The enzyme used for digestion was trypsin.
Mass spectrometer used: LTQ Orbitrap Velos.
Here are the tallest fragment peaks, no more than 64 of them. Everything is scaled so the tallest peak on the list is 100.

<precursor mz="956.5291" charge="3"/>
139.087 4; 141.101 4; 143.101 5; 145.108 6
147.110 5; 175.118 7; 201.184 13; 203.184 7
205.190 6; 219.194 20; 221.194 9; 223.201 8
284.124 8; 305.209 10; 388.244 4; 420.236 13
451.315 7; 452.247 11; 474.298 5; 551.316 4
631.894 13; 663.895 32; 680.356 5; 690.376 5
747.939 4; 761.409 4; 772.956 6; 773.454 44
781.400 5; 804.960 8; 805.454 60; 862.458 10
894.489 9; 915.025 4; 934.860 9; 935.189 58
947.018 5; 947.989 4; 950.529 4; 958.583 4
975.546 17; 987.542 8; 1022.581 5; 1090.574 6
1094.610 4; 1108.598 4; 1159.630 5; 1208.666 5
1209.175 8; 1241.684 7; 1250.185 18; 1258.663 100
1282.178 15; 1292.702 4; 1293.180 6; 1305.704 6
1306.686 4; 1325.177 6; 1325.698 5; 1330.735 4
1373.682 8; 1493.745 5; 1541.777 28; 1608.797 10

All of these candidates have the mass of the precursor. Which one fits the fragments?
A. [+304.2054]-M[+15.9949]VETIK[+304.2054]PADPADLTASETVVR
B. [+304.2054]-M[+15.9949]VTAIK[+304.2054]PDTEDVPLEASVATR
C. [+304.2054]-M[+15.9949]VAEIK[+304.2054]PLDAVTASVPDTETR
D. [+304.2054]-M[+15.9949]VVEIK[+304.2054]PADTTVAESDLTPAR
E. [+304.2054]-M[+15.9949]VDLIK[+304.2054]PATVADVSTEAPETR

[+304.2054]-M[+15.9949]VETIK[+304.2054]PADPADLTASETVVR, candidate A.

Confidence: near certain
Explained peaks:
175.118 → y1+
474.298 → y4+
690.376 → y6+
761.409 → y7+
862.458 → y8+
975.546 → y9+
1090.574 → y10+
1258.663 → y12+
1373.682 → y13+
1541.777 → y15+
987.542 → y16++
1094.610 → y18++
1208.666 → y20++
452.247 → b1+
551.316 → b2+
680.356 → b3+
781.400 → b4+
894.489 → b5+
663.895 → b6++
747.939 → b8++
805.454 → b9++
947.018 → b12++
935.189 → prec-CH4SO+++
950.529 → prec-H2O+++
284.124 → internal PAD
305.209 → tag ion
1209.175 → y20++ M+1